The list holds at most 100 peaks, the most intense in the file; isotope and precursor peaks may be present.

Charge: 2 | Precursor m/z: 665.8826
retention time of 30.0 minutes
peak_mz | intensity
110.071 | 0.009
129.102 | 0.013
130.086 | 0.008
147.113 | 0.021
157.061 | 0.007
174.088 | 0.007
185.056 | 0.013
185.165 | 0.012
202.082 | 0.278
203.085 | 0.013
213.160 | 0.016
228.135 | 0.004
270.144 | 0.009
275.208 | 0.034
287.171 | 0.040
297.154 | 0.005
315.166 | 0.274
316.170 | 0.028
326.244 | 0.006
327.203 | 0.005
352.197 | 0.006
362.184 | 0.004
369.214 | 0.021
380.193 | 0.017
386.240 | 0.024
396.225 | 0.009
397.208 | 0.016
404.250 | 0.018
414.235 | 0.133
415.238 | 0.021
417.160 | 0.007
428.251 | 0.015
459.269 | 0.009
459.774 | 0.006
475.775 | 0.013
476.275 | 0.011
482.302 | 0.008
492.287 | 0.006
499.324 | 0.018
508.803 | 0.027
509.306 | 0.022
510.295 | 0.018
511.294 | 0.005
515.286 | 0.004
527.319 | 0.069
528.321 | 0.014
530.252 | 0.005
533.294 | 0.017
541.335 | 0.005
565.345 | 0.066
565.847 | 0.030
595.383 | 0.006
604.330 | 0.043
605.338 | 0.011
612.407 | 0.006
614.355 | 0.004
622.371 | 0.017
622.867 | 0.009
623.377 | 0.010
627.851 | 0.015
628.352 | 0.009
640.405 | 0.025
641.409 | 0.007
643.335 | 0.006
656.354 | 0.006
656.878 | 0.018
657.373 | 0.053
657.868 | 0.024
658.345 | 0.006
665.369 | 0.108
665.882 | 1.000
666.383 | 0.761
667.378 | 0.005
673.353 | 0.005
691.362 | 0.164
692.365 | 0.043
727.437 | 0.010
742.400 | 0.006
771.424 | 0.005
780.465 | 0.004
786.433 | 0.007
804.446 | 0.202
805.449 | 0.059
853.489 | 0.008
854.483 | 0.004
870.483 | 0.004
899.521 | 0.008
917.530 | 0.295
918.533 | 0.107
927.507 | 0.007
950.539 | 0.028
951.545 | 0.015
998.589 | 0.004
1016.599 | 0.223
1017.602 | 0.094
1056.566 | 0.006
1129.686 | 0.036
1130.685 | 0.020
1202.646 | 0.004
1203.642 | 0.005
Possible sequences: {"SNIVLLSAEEKK": "very strong"}
Modified residues: none | Formula: C58H103N15O20 | Calculated monoisotopic mass: 1329.7504 Da | Precursor mass error: +0.2 ppm | Cleavages seen: 11 of 11 | Order not shown by the fragments: none
Peaks accounted for: 147.113 = y1+, 275.208 = y2+, 404.250 = y3+, 533.294 = y4+, 604.330 = y5+, 691.362 = y6+, 804.446 = y7+, 917.530 = y8+, 459.269 = y8++, 1016.599 = y9+, 508.803 = y9++, 1129.686 = y10+, 565.345 = y10++, 622.371 = y11++, 202.082 = b2+, 315.166 = b3+, 414.235 = b4+, 527.319 = b5+, 640.405 = b6+, 727.437 = b7+, 927.507 = b9+, 1056.566 = b10+, 129.102 = y1-H2O+, 130.086 = y1-NH3+, 386.240 = y3-H2O+, 515.286 = y4-H2O+, 673.353 = y6-H2O+, 786.433 = y7-H2O+, 899.521 = y8-H2O+, 998.589 = y9-H2O+, 185.056 = b2-NH3+, 297.154 = b3-H2O+, 396.225 = b4-H2O+, 397.208 = b4-NH3+, 510.295 = b5-NH3+, 780.465 = b8-H2O+, 174.088 = a2+, 287.171 = a3+, 499.324 = a5+, 612.407 = a6+, 656.878 = precursor-H2O++, 657.373 = precursor-NH3++, 665.882 = precursor++, 185.165 = int IV-CO, 213.160 = int IV, 228.135 = int NI, 326.244 = int IVL, 327.203 = int NIV, 417.160 = int SAEE, 203.085 = b2+ isotope, 316.170 = b3+ isotope, 415.238 = b4+ isotope, 459.774 = y8++ isotope, 509.306 = y9++ isotope, 511.294 = b5-NH3+ isotope, 528.321 = b5+ isotope, 565.847 = y10++ isotope, 605.338 = y5+ isotope, 641.409 = b6+ isotope, 666.383 = precursor++ isotope, 692.365 = y6+ isotope, 805.449 = y7+ isotope, 918.533 = y8+ isotope, 1017.602 = y9+ isotope, 1130.685 = y10+ isotope

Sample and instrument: Recorded for this sample: run type: standard. Tandem mass spectra were obtained by HCD. The sample consists of synthetic peptides.